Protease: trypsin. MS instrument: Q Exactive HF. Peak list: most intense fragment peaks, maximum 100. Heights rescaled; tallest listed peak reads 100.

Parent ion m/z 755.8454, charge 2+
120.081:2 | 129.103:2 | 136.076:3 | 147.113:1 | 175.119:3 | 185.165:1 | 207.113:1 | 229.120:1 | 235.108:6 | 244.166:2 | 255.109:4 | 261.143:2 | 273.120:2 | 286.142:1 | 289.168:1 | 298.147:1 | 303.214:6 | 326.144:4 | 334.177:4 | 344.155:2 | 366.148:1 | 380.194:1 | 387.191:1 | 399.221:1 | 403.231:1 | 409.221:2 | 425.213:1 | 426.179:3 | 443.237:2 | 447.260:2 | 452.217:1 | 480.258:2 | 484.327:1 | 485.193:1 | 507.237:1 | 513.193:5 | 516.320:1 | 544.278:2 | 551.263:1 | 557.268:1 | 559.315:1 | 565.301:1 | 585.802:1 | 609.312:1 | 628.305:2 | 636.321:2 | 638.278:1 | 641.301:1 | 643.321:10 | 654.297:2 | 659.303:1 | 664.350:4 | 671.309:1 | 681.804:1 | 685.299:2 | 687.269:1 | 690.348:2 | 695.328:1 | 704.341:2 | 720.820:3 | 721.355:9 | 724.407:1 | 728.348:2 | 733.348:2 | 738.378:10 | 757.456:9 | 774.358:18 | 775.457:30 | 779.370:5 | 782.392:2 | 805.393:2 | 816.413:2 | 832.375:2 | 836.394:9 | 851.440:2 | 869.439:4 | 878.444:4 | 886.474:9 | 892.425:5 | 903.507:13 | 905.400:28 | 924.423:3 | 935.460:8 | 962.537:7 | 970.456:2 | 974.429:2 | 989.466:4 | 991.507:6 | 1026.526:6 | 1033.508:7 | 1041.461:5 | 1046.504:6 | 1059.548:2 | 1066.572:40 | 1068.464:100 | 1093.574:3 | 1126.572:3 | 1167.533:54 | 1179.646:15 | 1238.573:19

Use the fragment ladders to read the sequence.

A precursor at m/z 755.8454 with charge 2+ means a neutral mass of 1509.676 Da.

y series read C-terminus first; origin at water plus a proton (19.018):
y1 175.119: +156.101 = R
y3 409.221: +234.102 = a gap that could be A + Y, or F + S, or H + P
y4 480.258: +71.037 = A
y5 643.321: +163.063 = Y
y6 774.358: +131.037 = M
y7 905.400: +131.042 = M
y8 1068.464: +163.064 = Y
y9 1167.533: +99.069 = V
y10 1238.573: +71.040 = A
What is left from the last y ion to MH+: 272.11 = residues left unassigned

Starting from a proton (1.007), the b series reads from the N-terminus:
b ion 273.120: +272.113 = residues left unassigned
b ion 344.155: +71.035 = A

From these steps alone: [gap 272.113]AVYMMYA[gap 234.102]R.

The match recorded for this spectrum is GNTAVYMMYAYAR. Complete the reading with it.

Gap 272.113 -> GNT (272.112)
Gap 234.102 -> YA (234.100)
Its calculated mass is 1509.674 Da, and the precursor gives 1509.676.

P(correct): 99%
Fragment assignments: 136.08: immonium Y | 175.12: y1 | 207.11: internal YA-CO | 235.11: internal YA | 255.11: b3-H2O | 273.12: b3 | 326.14: b4-H2O | 334.18: internal AVY | 344.16: b4 | 366.15: internal MYA | 409.22: y3 | 425.21: b5-H2O | 480.26: y4 | 643.32: y5 | 774.36: y6 | 905.40: y7 | 1068.46: y8 | 1167.53: y9 | 1238.57: y10